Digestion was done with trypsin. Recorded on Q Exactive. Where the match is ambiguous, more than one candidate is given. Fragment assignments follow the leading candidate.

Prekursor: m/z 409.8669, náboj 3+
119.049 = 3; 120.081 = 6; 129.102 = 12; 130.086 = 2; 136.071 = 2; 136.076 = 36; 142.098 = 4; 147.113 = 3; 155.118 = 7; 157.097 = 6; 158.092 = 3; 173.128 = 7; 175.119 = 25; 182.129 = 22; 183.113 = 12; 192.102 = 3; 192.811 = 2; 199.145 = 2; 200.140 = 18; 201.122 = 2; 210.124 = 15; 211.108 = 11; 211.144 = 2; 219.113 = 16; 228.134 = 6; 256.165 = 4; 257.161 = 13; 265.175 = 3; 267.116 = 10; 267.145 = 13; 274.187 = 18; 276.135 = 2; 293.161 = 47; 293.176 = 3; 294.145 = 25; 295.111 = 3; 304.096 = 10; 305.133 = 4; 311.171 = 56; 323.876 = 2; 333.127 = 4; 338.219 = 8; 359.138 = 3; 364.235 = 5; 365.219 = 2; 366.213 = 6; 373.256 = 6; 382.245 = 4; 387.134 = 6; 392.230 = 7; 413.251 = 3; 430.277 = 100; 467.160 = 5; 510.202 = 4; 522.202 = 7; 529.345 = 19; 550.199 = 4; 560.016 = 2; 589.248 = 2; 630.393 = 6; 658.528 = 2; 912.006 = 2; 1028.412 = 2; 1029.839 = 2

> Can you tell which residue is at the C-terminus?
R, that is, arginine.

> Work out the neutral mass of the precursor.
First m/z − 1.00728, then × 3: 1226.579 Da.

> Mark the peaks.
m/z 175.12: y1
m/z 274.19: y2
m/z 373.26: y3
m/z 430.28: y4
m/z 529.35: y5
m/z 265.18: y5(2+)
m/z 630.39: y6
m/z 295.11: b2
m/z 467.16: b4
m/z 158.09: y1-NH3
m/z 257.16: y2-NH3
m/z 413.25: y4-NH3
m/z 267.12: a2
m/z 256.17: internal-VGV
m/z 304.10: internal-MDG
m/z 136.08: imm(Y)

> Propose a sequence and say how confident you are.
YMDGMTVGVVR 99%

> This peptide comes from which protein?
Fibulin-1 (FBLN1, P23142), residues 651 to 661.

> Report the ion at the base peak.
The ion y4 accounts for m/z 430.277: the last 4 residues (GVVR), charge 1+.

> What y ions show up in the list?
y1, y2, y3, y4, y5 and y6.